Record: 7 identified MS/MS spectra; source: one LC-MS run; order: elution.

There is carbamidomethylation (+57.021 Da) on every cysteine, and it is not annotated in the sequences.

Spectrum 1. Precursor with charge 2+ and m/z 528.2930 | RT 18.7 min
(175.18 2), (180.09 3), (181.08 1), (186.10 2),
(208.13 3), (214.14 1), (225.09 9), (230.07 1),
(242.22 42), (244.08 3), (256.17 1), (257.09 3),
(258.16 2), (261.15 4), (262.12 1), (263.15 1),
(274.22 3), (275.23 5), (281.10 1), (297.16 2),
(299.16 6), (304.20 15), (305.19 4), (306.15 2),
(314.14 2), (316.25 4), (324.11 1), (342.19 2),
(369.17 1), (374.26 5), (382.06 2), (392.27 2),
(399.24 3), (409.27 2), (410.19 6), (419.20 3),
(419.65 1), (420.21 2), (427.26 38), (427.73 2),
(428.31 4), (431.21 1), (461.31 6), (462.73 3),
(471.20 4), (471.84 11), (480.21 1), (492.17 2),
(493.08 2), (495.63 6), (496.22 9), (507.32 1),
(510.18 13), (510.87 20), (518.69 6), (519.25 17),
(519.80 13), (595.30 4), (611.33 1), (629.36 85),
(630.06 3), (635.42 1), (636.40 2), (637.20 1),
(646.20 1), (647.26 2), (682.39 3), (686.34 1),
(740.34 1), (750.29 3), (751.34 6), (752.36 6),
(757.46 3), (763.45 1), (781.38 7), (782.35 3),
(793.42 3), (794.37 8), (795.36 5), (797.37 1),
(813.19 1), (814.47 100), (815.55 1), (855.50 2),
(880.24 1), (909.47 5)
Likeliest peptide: LQGQPASVQK
Posterior probability: 0.99
Runners-up: none found
Chemical formula: C45H78N14O15
Observed mass: 1054.571 Da
Fragment annotation:
275.23 → y2
374.26 → y3
461.31 → y4
629.36 → y6
757.46 → y7
814.47 → y8
471.84 → y9^2
242.22 → b2
299.16 → b3
427.26 → b4
595.30 → b6
682.39 → b7
781.38 → b8
909.47 → b9
225.09 → b2-NH3
409.27 → b4-H2O
410.19 → b4-NH3
399.24 → a4
496.22 → a5
519.25 → prec-H2O^2
782.35 → b8+i
815.55 → y8+i

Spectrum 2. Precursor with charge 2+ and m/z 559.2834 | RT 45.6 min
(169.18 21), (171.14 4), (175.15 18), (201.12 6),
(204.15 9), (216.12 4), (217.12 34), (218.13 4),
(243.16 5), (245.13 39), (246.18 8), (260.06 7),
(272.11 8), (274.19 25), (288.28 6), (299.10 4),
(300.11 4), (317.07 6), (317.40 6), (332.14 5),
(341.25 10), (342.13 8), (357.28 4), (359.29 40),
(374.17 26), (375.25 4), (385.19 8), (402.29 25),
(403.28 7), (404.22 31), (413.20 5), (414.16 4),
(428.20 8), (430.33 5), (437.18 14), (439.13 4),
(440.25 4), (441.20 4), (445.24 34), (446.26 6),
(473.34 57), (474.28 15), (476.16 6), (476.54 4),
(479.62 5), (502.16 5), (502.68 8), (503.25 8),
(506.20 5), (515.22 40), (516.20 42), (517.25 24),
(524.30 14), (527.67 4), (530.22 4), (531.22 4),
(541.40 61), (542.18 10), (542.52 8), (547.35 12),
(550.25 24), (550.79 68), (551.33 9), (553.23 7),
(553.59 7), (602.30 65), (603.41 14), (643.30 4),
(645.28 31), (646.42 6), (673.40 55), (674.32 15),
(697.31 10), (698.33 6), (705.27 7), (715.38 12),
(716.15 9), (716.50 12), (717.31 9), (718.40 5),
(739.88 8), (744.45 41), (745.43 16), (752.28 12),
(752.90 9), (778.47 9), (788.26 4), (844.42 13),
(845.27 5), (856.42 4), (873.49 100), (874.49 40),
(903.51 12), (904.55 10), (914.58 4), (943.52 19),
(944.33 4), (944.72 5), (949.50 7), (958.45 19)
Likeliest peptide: LMEAAEAQVR
Posterior probability: 0.99
Runners-up: none found
Chemical formula: C46H80N14O16S
Observed mass: 1116.552 Da
Fragment annotation:
175.15 → y1
274.19 → y2
402.29 → y3
473.34 → y4
602.30 → y5
673.40 → y6
744.45 → y7
873.49 → y8
437.18 → y8^2
502.68 → y9^2
245.13 → b2
374.17 → b3
445.24 → b4
516.20 → b5
645.28 → b6
716.50 → b7
844.42 → b8
943.52 → b9
856.42 → y8-NH3
217.12 → a2
550.25 → prec-H2O^2
375.25 → b3+i
403.28 → y3+i
446.26 → b4+i
474.28 → y4+i
603.41 → y5+i
646.42 → b6+i
674.32 → y6+i
745.43 → y7+i
845.27 → b8+i
874.49 → y8+i
944.33 → b9+i

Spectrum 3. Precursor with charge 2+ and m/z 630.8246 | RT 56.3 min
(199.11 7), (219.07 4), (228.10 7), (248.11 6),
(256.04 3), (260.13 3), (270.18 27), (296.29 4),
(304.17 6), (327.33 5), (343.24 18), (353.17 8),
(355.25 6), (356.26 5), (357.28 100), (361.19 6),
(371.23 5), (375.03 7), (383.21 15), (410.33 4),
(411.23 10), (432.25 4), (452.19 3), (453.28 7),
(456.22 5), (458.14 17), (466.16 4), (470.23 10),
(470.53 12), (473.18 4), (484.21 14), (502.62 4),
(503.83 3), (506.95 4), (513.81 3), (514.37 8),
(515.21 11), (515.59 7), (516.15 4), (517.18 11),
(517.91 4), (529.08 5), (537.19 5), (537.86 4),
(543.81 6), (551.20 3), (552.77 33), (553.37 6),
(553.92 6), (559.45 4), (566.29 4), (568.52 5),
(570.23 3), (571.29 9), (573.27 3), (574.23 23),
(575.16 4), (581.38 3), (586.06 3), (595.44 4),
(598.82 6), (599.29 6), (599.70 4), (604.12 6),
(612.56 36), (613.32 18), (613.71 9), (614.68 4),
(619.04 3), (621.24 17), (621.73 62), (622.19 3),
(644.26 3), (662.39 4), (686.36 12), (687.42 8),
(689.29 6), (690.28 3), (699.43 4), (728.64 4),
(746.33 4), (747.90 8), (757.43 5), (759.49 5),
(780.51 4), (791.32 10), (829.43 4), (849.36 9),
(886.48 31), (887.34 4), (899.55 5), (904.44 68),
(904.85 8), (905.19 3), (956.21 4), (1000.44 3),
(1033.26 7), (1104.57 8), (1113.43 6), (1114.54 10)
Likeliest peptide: GVAM[Oxidation]GTEEIPIK
Posterior probability: 0.99
Runners-up: none found
Chemical formula: C54H93N13O19S
Observed mass: 1259.635 Da
Fragment annotation:
260.13 → y2
357.28 → y3
470.23 → y4
599.29 → y5
829.43 → y7
886.48 → y8
517.18 → y9^2
1104.57 → y10
552.77 → y10^2
228.10 → b3
432.25 → b5
662.39 → b7
791.32 → b8
904.44 → b9
1114.54 → b11
453.28 → y4-NH3
581.38 → y5-H2O
515.21 → b6-H2O
644.26 → b7-H2O
621.73 → prec-H2O^2
887.34 → y8+i

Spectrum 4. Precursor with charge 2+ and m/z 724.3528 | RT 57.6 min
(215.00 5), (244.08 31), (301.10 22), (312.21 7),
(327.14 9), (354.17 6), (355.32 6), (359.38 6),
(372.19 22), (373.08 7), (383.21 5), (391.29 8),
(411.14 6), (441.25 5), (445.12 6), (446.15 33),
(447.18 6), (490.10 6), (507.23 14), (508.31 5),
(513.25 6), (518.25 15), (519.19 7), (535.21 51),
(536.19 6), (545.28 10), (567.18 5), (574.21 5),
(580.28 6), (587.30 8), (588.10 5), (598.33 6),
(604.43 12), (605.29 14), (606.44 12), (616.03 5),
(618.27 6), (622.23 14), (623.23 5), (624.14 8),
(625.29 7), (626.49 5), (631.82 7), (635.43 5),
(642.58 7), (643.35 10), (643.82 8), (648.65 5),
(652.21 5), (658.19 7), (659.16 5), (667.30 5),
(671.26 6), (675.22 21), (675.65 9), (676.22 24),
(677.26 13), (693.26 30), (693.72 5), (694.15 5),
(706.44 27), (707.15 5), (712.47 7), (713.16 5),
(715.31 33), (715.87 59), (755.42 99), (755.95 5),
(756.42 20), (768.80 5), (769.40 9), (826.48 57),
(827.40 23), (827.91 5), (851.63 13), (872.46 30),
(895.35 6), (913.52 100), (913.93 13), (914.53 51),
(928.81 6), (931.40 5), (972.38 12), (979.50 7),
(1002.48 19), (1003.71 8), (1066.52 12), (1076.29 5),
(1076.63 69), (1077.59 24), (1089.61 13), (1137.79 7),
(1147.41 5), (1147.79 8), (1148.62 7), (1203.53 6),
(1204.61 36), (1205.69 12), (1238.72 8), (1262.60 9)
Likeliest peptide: ANDAYSAPLVSDPK
Posterior probability: 0.99
Runners-up: none found
Chemical formula: C63H98N16O23
Observed mass: 1446.691 Da
Fragment annotation:
244.08 → y2
446.15 → y4
545.28 → y5
755.42 → y7
826.48 → y8
913.52 → y9
1076.63 → y10
1262.60 → y12
631.82 → y12^2
301.10 → b3
372.19 → b4
535.21 → b5
622.23 → b6
693.26 → b7
1002.48 → b10
1089.61 → b11
1204.61 → b12
354.17 → b4-H2O
518.25 → b5-NH3
605.29 → b6-NH3
675.22 → b7-H2O
676.22 → b7-NH3
507.23 → a5
715.31 → prec-H2O^2
373.08 → b4+i
447.18 → y4+i
536.19 → b5+i
623.23 → b6+i
677.26 → b7-NH3+i
827.40 → y8+i
1077.59 → y10+i
1205.69 → b12+i

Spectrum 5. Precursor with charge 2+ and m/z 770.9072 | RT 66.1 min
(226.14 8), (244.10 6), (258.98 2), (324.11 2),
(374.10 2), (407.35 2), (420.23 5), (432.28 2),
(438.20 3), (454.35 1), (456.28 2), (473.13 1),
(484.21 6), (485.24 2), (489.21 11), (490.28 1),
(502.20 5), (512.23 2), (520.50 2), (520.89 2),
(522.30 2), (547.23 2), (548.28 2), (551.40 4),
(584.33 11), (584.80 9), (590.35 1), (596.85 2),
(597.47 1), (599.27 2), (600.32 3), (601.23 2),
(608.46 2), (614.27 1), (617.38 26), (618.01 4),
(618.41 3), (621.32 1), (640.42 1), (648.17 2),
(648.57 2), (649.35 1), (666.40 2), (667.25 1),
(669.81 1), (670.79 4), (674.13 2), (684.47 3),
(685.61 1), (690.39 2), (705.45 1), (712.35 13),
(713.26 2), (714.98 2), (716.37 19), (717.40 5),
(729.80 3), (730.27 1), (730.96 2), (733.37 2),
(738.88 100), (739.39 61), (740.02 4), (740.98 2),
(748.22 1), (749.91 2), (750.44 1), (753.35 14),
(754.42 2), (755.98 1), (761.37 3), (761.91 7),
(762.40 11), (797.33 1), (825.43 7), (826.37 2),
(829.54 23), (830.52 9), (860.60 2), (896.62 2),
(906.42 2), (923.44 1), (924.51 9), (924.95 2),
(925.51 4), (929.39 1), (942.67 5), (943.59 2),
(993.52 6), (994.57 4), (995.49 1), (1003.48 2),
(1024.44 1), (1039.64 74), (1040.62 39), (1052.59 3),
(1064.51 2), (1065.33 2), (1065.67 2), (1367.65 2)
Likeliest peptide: [Gln->pyro-Glu]-QM[Oxidation]DKPILVQGGSLR
Posterior probability: 0.99
Runners-up: none found
Chemical formula: C66H113N19O21S
Observed mass: 1539.800 Da
Fragment annotation:
432.28 → y4
489.21 → y5
617.38 → y6
716.37 → y7
829.54 → y8
942.67 → y9
1039.64 → y10
584.33 → y11^2
258.98 → b2
502.20 → b4
712.35 → b6
825.43 → b7
924.51 → b8
1052.59 → b9
600.32 → y6-NH3
484.21 → b4-H2O
761.91 → prec-H2O^2
490.28 → y5+i
601.23 → y6-NH3+i
713.26 → b6+i
717.40 → y7+i
826.37 → b7+i
830.52 → y8+i
943.59 → y9+i
1040.62 → y10+i

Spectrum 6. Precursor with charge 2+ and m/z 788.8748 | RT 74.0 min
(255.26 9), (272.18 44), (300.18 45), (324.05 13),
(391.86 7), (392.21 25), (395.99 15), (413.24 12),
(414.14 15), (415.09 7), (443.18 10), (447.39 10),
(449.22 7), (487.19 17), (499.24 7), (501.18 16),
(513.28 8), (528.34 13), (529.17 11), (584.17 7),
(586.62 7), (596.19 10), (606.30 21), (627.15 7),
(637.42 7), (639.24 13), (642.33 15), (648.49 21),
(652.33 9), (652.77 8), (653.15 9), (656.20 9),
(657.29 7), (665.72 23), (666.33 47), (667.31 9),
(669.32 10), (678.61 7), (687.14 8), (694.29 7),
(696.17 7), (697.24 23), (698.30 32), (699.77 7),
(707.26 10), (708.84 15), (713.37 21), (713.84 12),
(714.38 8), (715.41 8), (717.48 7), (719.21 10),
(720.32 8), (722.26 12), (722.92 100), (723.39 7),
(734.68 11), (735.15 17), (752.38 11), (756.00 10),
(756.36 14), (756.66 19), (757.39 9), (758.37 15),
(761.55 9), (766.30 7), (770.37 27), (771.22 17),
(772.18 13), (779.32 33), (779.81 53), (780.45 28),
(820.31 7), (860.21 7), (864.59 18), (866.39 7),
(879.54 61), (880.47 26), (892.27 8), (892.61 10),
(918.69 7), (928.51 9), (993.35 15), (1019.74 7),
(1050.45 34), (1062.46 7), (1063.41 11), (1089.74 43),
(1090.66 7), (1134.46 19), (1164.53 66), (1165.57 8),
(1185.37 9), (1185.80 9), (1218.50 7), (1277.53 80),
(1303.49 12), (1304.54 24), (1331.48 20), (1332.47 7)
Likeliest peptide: LWLNGEEEDVSASK
Posterior probability: 0.99
Runners-up: none found
Chemical formula: C68H105N17O26
Observed mass: 1575.735 Da
Fragment annotation:
392.21 → y4
606.30 → y6
993.35 → y9
1050.45 → y10
1164.53 → y11
1277.53 → y12
639.24 → y12^2
300.18 → b2
413.24 → b3
584.17 → b5
713.37 → b6
717.48 → y7-H2O
272.18 → a2
499.24 → a4
779.81 → prec-H2O^2
1165.57 → y11+i

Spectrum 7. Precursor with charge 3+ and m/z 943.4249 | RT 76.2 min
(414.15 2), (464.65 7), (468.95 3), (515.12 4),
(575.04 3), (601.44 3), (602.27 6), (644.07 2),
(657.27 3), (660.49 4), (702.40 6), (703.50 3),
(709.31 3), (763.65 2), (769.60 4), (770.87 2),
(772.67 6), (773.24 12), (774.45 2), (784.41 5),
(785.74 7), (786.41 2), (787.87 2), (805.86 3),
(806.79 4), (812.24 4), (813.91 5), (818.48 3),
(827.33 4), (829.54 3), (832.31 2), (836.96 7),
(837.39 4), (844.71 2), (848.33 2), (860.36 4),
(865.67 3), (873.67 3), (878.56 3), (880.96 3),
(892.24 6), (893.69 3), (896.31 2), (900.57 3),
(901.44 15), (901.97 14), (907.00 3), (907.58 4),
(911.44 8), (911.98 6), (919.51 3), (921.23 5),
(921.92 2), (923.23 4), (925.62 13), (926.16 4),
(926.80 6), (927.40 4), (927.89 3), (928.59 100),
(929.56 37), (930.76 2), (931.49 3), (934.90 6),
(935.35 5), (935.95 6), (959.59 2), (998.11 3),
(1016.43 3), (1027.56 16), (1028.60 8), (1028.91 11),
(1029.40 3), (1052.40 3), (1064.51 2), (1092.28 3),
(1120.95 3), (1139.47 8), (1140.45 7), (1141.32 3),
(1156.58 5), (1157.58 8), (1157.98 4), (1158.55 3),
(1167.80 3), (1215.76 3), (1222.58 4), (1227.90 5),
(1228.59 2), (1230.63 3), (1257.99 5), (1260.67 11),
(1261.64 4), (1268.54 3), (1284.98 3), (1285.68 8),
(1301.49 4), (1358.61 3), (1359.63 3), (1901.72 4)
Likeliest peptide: GGEAAEEEGEGGERGEGAEVPELTLAER
Posterior probability: 0.99
Runners-up: none found
Chemical formula: C114H182N34O50
Observed mass: 2827.253 Da
Fragment annotation:
702.40 → y6
928.59 → y8
1027.56 → y9
1156.58 → y10
813.91 → y15^2
878.56 → y16^2
907.00 → y17^2
1028.91 → y20^2
1157.58 → y22^2
515.12 → b6
773.24 → b8
1016.43 → b11
1358.61 → b14
836.96 → b18^2
901.44 → b19^2
911.44 → y8-NH3
812.24 → b9-H2O
703.50 → y6+i
929.56 → y8+i

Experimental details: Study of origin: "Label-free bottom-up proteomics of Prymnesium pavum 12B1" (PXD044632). Taxonomy: Prymnesium parvum. Sample details: strain: 12B1; material: lyophilized cell pellet; extract: tryptic peptides (urea/SDS lysate). The enzyme used for digestion was trypsin. Instrument used: Orbitrap Fusion. Fragmentation used: CID. Fragment masses are of low resolution, good to about 0.5 m/z.